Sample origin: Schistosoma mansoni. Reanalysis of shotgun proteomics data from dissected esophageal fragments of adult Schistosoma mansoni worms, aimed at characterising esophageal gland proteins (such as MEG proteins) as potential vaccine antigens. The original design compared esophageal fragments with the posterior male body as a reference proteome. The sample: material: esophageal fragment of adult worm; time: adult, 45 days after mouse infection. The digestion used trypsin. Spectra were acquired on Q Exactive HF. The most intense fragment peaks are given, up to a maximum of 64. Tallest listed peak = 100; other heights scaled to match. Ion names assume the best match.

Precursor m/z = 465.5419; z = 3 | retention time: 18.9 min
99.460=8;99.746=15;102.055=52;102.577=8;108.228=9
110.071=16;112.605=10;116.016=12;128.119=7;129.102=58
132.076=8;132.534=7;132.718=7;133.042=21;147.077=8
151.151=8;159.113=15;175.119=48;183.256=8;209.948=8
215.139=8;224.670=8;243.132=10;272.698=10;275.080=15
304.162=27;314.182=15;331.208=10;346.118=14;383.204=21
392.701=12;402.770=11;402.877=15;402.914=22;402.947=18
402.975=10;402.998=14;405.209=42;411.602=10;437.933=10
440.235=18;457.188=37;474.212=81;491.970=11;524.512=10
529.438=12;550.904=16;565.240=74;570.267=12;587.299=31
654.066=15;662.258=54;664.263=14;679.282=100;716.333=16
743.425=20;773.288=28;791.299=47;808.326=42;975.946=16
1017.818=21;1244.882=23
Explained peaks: imm(E) 102.055 | imm(C(cam)) 133.042 | y1 175.119 | internal-IE-CO 215.139 | internal-IE 243.132 | internal-NC(cam) 275.080 | y2 304.162 | b3 314.182 | internal-ANC(cam) 346.118 | y3 405.209 | b4-NH3 457.188 | b4 474.212 | y4 565.240 | b5-NH3 570.267 | b5 587.299 | y5-NH3 662.258 | y5 679.282 | b6 716.333 | y6-NH3 791.299 | y6 808.326
Putative peptide: KANC(cam)IENC(cam)TER (confident, 99%)
Mods: carbamidomethylation on C4 and carbamidomethylation on C8
Molecular formula: C53H91N19O21S2
Calculated mass: 1393.6078 Da
Explained intensity: 56%
Protein match: Mitochondrial import inner membrane translocase subunit (A0A5K4F8L2)
Protein's organism: Schistosoma mansoni
Order not fixed by the main ion series: K1-N3